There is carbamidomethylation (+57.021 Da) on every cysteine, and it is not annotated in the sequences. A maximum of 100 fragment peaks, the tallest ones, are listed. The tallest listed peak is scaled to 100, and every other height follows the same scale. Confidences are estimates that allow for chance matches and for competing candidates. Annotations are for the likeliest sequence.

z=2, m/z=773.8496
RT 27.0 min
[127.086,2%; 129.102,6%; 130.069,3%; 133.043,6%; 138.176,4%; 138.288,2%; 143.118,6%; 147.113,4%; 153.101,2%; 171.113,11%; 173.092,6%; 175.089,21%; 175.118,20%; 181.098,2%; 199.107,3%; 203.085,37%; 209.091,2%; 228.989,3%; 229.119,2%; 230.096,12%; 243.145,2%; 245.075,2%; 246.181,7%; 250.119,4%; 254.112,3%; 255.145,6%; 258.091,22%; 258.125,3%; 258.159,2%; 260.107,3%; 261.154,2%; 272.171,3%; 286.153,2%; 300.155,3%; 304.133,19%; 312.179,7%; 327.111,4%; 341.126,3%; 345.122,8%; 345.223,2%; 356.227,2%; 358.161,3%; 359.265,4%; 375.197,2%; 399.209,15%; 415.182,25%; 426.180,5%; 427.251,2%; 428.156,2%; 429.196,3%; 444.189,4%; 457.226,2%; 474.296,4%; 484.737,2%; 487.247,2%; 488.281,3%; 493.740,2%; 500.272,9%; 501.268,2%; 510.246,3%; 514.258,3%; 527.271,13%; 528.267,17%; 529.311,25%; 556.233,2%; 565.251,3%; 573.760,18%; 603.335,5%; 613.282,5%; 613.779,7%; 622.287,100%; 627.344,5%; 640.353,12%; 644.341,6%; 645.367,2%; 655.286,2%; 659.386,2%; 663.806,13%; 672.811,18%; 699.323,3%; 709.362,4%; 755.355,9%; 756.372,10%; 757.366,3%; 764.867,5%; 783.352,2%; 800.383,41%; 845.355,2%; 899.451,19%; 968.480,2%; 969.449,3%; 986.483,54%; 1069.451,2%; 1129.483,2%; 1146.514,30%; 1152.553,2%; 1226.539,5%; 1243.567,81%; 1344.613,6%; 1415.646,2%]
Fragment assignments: 175.118 -> y1; 312.179 -> y2; 399.209 -> y3; 527.271 -> y4; 640.353 -> y5; 800.383 -> y6; 899.451 -> y7; 986.483 -> y8; 493.740 -> y8 2+; 1146.514 -> y9; 573.760 -> y9 2+; 1243.567 -> y10; 622.287 -> y10 2+; 1344.613 -> y11; 672.811 -> y11 2+; 1415.646 -> y12; 203.085 -> b2; 304.133 -> b3; 510.246 -> y4-NH3; 783.352 -> y6-NH3; 968.480 -> y8-H2O; 969.449 -> y8-NH3; 484.737 -> y8-H2O 2+; 1129.483 -> y9-NH3; 565.251 -> y9-NH3 2+; 1226.539 -> y10-NH3; 613.282 -> y10-H2O 2+; 613.779 -> y10-NH3 2+; 663.806 -> y11-H2O 2+; 699.323 -> y12-H2O 2+; 175.089 -> a2; 171.113 -> int. TP-CO; 173.092 -> int. AT; 181.098 -> int. TP-H2O; 199.107 -> int. TP; 230.096 -> int. PC-CO; 258.091 -> int. PC; 260.107 -> int. VC; 327.111 -> int. PCS-H2O; 345.122 -> int. PCS; 444.189 -> int. PCSV; 133.043 -> imm(C(cam))
Shortlist: {"MATPCSVCLQSHR": "firm"}
Elemental formula: C61H103N21O20S3 | Calculated monoisotopic mass: 1545.6850 Da | Error: -0.3 ppm | Intensity explained: 71% | Cleavages seen: 12 of 12 | Measured neutral mass: 1545.685 Da

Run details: Sample conditions: organism: Metallosphaera javensis; material: whole cells; treatment: none (host monoculture). The peptides come from proteins digested with trypsin. Fragmentation by HCD; spectra measured on Orbitrap Exploris 480.